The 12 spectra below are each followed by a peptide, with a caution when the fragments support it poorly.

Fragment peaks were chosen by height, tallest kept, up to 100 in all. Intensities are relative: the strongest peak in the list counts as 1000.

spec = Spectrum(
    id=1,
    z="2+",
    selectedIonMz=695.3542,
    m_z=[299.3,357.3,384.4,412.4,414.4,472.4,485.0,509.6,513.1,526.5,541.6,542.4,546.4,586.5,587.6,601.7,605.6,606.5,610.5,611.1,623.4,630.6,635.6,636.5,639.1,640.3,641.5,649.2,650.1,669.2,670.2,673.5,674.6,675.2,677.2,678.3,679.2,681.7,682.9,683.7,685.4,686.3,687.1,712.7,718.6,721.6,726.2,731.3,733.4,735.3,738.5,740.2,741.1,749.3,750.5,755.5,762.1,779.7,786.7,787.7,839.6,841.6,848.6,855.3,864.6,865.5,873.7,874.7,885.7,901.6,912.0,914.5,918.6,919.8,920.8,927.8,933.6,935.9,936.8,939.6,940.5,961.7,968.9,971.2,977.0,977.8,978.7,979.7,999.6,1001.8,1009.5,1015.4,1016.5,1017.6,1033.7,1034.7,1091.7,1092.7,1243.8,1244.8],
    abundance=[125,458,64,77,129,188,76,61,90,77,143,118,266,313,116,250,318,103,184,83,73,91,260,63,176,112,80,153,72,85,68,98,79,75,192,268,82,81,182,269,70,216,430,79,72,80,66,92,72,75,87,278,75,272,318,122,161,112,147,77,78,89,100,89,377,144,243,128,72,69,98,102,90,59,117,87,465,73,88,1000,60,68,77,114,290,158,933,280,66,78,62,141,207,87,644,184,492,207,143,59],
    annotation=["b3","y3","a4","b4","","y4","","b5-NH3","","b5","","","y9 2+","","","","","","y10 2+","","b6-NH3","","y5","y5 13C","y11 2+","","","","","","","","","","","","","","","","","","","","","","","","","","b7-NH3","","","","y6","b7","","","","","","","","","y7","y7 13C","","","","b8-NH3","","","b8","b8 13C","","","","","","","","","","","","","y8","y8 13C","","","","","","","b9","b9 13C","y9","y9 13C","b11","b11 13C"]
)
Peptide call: LGQLNNDYDPLK
ID confidence: confident, 99%
Other possibilities: -
Explained intensity: 38%
Protein match: Uncharacterized protein (SELMODRAFT_270248, D8QP55)
Protein's organism: Selaginella moellendorffii

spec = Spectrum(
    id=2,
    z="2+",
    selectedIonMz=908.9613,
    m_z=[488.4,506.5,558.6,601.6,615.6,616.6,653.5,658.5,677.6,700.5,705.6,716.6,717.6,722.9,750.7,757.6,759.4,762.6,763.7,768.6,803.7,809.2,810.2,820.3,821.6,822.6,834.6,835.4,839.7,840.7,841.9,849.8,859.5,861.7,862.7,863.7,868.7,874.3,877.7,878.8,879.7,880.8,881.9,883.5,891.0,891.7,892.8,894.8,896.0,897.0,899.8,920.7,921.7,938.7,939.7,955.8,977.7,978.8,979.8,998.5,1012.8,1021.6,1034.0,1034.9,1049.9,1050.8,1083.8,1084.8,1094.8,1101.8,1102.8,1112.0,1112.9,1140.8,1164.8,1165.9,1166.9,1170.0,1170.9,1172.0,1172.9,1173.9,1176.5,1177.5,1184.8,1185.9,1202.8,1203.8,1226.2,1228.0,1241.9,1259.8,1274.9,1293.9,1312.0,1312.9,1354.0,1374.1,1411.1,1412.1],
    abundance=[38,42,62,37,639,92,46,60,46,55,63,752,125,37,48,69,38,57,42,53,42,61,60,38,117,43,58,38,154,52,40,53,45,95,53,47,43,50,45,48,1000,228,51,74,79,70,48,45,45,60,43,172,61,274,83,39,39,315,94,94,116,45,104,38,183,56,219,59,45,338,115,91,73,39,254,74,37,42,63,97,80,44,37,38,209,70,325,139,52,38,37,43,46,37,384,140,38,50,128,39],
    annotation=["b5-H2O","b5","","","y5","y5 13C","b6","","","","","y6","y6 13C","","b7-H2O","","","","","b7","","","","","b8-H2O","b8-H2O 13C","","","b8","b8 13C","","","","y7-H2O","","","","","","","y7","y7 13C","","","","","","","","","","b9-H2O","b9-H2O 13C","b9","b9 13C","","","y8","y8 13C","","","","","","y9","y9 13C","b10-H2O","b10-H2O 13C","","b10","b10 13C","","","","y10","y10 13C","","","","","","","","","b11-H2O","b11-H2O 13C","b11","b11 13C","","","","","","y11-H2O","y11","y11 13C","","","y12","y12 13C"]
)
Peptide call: GYSVVFDAVYTPLETR
ID confidence: confident, 99%
Other possibilities: -
Explained intensity: 69%

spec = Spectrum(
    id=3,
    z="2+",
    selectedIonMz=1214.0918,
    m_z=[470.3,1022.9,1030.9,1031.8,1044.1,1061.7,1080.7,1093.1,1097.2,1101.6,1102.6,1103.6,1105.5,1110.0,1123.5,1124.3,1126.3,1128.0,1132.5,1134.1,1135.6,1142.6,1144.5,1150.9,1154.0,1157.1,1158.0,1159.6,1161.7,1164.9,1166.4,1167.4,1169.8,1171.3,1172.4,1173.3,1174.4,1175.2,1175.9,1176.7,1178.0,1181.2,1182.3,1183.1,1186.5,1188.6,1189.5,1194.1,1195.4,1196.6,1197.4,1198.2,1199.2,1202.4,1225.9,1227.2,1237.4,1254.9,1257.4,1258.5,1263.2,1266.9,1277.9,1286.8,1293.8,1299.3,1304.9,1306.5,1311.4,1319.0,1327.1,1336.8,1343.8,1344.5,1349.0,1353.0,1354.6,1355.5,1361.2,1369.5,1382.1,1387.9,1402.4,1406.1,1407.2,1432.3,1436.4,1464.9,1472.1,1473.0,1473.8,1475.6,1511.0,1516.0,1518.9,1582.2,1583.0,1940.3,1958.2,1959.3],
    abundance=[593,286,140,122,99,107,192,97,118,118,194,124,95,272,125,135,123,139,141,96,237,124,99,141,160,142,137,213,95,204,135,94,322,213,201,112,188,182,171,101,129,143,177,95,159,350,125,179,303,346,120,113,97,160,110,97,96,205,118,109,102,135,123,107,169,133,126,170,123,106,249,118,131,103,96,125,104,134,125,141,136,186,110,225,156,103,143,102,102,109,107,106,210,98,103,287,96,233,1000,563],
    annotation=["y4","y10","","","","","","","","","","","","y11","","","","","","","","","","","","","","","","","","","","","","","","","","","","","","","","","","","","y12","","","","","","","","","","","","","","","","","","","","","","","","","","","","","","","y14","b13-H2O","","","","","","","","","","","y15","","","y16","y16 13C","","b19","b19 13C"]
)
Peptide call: DQVM[+15.9949]QDLAEQGSSPGATLIPPEK
ID confidence: probable, 90%
Other possibilities: -
Explained intensity: 24%
Protein match: 2,3-diketo-5-methylthio-1-phosphopentane phosphatase (SELMODRAFT_416499, D8RZG8)
Protein's organism: Selaginella moellendorffii

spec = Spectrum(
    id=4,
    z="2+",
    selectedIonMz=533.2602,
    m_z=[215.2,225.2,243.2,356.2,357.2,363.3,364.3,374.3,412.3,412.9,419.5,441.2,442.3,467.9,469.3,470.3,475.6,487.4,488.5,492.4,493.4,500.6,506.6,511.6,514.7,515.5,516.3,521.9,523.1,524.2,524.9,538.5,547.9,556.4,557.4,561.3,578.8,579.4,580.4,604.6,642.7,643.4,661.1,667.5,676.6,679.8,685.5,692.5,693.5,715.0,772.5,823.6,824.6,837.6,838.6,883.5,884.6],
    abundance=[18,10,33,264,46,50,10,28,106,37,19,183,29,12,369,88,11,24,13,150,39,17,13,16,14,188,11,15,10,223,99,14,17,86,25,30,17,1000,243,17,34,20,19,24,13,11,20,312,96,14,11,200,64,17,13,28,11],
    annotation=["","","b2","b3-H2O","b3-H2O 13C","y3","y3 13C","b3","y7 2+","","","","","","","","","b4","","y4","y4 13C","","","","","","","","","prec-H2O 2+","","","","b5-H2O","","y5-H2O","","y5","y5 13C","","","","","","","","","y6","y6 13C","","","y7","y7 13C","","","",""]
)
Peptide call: ELMLSESEK
ID confidence: confident, 99%
Other possibilities: -
Explained intensity: 67%

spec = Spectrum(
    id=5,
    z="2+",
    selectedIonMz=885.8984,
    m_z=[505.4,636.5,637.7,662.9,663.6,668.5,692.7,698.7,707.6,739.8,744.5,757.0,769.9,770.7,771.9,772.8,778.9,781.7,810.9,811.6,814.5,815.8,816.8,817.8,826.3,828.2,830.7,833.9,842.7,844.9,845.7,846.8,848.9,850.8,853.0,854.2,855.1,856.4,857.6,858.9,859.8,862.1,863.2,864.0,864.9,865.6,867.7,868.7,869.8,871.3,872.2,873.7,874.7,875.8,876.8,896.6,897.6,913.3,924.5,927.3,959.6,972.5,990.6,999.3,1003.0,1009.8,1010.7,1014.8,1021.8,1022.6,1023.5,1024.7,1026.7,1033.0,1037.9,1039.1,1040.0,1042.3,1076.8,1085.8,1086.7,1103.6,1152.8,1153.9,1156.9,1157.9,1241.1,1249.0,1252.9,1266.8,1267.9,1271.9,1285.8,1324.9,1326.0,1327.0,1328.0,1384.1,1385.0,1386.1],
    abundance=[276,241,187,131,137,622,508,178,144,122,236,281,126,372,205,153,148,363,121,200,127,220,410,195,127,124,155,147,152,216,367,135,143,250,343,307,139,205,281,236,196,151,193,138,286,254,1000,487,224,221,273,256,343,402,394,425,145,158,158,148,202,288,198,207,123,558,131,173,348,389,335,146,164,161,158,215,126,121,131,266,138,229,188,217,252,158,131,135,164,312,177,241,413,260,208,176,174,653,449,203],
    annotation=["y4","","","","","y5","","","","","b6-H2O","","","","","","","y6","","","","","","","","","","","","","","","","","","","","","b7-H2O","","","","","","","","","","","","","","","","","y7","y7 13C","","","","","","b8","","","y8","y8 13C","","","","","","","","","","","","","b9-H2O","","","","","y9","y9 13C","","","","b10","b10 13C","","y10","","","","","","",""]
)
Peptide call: EEVQEM[+15.9949]LDLYDTNR
ID confidence: confident, 99%
Other possibilities: -
Explained intensity: 20%
Protein match: EF-hand domain-containing protein (SELMODRAFT_172574, D8RL71)
Protein's organism: Selaginella moellendorffii

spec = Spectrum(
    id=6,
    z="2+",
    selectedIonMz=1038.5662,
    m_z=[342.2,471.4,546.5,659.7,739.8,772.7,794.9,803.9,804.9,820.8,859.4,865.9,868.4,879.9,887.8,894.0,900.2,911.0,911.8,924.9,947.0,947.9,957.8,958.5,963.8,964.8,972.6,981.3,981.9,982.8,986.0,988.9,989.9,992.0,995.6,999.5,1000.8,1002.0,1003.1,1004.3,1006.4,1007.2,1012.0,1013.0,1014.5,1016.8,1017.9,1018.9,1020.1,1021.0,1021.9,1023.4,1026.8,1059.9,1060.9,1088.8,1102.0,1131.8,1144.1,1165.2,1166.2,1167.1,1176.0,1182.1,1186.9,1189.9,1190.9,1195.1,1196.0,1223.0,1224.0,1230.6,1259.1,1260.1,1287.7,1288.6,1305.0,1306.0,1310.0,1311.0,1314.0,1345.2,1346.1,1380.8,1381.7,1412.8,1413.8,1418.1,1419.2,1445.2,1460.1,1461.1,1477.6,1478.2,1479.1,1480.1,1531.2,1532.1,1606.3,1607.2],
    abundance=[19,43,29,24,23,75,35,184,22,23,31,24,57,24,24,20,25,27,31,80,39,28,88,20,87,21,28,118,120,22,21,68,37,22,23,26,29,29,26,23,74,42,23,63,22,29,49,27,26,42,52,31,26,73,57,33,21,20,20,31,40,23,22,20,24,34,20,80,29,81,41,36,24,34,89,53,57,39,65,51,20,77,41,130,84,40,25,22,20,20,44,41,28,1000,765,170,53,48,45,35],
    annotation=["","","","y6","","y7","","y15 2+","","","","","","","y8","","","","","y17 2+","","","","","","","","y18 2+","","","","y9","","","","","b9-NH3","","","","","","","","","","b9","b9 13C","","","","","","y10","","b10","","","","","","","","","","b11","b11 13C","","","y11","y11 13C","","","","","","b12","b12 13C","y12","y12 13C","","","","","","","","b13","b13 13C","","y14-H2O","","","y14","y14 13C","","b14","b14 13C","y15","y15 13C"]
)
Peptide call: DLLEKPASYATDLIQASIK
ID confidence: confident, 99%
Other possibilities: -
Explained intensity: 53%

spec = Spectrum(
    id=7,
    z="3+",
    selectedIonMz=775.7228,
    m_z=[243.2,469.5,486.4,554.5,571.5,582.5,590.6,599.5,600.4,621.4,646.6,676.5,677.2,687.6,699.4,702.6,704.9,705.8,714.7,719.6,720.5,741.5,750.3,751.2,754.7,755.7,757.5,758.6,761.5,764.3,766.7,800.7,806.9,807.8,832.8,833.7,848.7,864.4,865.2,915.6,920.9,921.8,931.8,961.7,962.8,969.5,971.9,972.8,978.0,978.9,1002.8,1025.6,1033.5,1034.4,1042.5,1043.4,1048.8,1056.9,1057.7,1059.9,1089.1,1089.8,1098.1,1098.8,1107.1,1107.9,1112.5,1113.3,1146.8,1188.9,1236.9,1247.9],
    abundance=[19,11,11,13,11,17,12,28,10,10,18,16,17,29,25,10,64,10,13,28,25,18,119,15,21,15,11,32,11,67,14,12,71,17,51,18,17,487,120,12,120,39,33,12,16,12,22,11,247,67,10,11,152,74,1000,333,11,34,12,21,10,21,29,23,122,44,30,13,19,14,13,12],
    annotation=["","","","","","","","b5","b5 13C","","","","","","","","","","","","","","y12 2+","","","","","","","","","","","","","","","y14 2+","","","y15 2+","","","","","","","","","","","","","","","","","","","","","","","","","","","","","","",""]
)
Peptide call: LEENIDIFDFQLSDEEIKK
ID confidence: confident, 99%
Other possibilities: -
Explained intensity: 19%
Protein match: NADP-dependent oxidoreductase domain-containing protein (SELMODRAFT_440761, D8RE61)
Protein's organism: Selaginella moellendorffii

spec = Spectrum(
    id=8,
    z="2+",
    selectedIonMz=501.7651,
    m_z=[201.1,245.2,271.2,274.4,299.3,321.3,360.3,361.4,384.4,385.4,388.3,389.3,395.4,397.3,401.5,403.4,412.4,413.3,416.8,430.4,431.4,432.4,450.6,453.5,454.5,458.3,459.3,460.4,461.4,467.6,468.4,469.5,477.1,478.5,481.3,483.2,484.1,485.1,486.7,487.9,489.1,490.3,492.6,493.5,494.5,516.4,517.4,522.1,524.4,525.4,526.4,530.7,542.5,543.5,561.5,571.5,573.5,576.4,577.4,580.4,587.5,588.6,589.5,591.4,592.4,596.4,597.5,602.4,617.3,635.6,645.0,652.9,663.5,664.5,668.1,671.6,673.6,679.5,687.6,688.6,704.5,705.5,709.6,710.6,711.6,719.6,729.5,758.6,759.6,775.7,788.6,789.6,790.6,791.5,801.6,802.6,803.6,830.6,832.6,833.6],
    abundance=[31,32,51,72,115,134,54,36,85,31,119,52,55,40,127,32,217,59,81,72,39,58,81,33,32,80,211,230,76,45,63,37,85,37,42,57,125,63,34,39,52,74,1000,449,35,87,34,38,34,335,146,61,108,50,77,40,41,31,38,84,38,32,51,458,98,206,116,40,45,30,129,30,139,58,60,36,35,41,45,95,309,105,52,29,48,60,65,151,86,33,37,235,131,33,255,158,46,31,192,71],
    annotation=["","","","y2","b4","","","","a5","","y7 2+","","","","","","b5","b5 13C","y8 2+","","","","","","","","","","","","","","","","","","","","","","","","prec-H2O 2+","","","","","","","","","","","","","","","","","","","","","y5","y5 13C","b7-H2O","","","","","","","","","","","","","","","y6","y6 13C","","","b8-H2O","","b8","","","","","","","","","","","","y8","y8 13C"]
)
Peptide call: GLGAISDDVR
ID confidence: confident, 98%
Other possibilities: -
Explained intensity: 34%
Protein match: Acetyltransferase component of pyruvate dehydrogenase complex (SELMODRAFT_121442, D8RIN1)
Protein's organism: Selaginella moellendorffii

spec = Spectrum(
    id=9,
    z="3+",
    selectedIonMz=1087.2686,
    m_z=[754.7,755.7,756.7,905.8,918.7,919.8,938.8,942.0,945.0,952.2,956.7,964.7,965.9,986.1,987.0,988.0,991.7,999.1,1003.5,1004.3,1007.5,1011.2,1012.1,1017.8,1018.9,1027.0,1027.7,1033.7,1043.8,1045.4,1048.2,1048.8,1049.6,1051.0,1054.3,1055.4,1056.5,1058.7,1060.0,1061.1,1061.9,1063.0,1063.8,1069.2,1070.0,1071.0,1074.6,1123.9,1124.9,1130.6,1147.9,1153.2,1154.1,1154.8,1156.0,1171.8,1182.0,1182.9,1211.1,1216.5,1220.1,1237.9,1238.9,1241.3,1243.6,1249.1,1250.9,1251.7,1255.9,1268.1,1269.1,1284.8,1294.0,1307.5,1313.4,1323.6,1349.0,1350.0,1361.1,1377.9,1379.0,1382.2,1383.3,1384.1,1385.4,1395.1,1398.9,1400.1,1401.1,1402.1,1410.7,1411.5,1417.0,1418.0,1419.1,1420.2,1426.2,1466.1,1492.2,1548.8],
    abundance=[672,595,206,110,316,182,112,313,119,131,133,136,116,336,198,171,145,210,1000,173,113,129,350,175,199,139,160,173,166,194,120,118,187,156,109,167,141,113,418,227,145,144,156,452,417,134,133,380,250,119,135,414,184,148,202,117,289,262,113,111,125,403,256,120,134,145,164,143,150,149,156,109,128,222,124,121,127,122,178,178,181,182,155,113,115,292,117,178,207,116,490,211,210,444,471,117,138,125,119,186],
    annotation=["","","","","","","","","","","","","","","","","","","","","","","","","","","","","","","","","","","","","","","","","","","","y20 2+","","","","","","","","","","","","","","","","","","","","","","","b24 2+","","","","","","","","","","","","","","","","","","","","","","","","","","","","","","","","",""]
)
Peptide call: QAIPLFSPVAVPMAQNLGPLLTQISNSPTVR
ID confidence: possible, 40%
Other possibilities: VGGLPSTLGIPMPVMLQKDGALEVVRAQNIR - unlikely, 20%; something unlisted - possible, 40%
More than one sequence is compatible with the scan.

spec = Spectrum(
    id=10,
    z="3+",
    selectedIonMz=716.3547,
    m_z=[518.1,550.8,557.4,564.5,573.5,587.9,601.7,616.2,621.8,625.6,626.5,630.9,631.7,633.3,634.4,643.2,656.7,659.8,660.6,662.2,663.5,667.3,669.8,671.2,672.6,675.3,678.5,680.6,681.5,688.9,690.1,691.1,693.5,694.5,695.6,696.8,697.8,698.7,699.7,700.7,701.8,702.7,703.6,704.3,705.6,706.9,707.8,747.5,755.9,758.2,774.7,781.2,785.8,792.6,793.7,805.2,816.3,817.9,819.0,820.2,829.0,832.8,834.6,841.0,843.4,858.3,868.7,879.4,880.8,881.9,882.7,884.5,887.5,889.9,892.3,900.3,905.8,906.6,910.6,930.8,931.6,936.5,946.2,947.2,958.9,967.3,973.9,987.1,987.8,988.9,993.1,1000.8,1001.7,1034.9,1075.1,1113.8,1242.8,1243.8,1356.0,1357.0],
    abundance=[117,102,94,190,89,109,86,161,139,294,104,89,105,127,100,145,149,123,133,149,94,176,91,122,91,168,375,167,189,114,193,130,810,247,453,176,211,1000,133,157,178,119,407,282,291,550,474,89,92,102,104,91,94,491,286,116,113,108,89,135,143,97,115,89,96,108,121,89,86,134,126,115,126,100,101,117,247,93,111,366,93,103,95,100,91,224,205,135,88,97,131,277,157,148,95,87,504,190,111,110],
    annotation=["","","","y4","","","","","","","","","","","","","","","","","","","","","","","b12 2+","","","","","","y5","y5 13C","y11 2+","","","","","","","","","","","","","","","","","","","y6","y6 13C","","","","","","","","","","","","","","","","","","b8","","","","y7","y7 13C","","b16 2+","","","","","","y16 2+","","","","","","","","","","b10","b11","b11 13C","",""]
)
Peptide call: VDAVEDEELLELVEM[+15.9949]ELR
ID confidence: confident, 99%
Other possibilities: -
Explained intensity: 27%
Protein match: Elongation factor Tu (SELMODRAFT_153081, D8S6G0)
Protein's organism: Selaginella moellendorffii

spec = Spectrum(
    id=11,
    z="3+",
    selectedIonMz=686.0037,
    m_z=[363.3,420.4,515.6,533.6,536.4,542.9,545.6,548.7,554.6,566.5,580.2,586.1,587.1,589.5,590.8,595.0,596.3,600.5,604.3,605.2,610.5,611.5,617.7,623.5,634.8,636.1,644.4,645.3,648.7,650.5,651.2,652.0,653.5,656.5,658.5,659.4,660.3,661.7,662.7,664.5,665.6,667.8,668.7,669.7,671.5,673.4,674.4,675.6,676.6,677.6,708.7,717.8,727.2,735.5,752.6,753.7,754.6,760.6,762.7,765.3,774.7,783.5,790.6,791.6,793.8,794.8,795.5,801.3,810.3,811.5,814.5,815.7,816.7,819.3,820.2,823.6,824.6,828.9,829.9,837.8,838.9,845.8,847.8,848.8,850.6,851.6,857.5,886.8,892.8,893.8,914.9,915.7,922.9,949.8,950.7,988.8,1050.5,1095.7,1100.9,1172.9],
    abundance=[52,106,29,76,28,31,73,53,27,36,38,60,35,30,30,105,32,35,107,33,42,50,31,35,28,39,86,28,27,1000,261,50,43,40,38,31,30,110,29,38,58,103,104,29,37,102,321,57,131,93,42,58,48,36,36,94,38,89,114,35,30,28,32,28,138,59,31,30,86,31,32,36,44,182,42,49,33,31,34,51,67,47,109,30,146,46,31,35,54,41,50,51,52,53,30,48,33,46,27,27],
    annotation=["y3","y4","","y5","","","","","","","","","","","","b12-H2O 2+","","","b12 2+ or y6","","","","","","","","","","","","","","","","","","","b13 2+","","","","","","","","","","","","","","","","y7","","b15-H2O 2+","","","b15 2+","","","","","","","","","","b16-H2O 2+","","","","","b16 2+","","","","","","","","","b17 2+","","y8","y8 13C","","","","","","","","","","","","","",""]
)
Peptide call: EHGSVPLGQTTVDMAIGGMR
ID confidence: confident, 99%
Other possibilities: -
Explained intensity: 20%

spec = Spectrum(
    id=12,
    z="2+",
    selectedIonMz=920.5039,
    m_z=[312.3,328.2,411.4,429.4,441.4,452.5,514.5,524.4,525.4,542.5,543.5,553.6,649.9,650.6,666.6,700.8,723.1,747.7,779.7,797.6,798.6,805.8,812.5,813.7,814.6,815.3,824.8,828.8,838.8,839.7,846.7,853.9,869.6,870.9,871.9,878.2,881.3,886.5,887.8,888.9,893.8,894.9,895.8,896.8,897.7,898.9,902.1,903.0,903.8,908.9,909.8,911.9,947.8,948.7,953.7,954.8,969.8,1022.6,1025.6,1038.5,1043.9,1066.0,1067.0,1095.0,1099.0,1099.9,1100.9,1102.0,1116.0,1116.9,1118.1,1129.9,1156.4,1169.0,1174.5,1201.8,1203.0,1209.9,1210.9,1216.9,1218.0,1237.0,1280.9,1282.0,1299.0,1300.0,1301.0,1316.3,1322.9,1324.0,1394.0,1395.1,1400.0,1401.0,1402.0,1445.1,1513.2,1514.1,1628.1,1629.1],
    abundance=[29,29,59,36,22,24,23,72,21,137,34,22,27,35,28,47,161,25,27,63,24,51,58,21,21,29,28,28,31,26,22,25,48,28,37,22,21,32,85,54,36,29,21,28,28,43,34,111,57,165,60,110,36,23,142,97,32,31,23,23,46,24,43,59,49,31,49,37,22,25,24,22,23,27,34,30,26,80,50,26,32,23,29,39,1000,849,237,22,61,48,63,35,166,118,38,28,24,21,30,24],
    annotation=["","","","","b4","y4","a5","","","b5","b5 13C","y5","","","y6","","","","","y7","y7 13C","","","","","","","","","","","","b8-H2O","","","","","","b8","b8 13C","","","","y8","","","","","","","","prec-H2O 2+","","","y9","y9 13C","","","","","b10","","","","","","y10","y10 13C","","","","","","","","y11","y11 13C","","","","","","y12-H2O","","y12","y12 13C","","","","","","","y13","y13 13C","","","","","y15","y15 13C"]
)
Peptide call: VIDLTPTFGVMLTSAFK
ID confidence: confident, 99%
Other possibilities: -
Explained intensity: 53%
Protein match: Enoyl reductase (ER) domain-containing protein (SELMODRAFT_99539, D8RRB4)
Protein's organism: Selaginella moellendorffii

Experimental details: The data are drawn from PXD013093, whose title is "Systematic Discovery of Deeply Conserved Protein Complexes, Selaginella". Sample organism: Selaginella moellendorffii. Proteins were cut into peptides with trypsin. The experiment used Orbitrap Fusion Lumos as its mass spectrometer. Low-resolution MS/MS; allow 0.5 m/z on fragment masses.